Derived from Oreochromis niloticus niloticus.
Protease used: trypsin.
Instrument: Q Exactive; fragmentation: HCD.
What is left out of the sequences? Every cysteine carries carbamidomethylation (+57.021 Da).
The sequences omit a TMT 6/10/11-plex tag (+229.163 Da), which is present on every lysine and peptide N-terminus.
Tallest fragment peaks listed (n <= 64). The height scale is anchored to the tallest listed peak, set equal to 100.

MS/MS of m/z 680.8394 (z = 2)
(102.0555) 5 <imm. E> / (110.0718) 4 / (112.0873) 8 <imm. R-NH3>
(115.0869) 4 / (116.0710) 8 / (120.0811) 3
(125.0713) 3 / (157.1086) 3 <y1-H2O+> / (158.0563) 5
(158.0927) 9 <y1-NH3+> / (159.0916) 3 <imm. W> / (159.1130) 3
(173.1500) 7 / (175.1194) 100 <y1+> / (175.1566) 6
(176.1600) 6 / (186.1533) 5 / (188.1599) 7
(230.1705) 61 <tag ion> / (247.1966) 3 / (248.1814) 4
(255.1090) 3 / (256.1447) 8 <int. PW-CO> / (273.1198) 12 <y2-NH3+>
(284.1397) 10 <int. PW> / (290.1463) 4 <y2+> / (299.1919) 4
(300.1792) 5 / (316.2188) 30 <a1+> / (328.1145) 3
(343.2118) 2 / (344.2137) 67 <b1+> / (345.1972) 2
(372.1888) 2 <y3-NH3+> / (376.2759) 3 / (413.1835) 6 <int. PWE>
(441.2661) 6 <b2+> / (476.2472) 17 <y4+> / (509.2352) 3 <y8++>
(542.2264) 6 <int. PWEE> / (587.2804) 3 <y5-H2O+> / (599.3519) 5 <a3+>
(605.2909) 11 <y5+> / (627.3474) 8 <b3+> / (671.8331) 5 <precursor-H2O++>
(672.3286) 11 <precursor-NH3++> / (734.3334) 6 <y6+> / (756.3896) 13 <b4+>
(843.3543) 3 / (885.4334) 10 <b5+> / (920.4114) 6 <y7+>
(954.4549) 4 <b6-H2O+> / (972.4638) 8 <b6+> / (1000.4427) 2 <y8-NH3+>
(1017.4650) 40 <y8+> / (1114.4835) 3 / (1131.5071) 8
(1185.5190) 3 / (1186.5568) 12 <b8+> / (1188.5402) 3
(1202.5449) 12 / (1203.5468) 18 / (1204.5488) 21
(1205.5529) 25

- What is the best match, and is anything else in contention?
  {"NPWEESVDR": 0.99}

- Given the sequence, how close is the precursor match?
  Computed m/z 680.8384, giving +1.5 ppm error.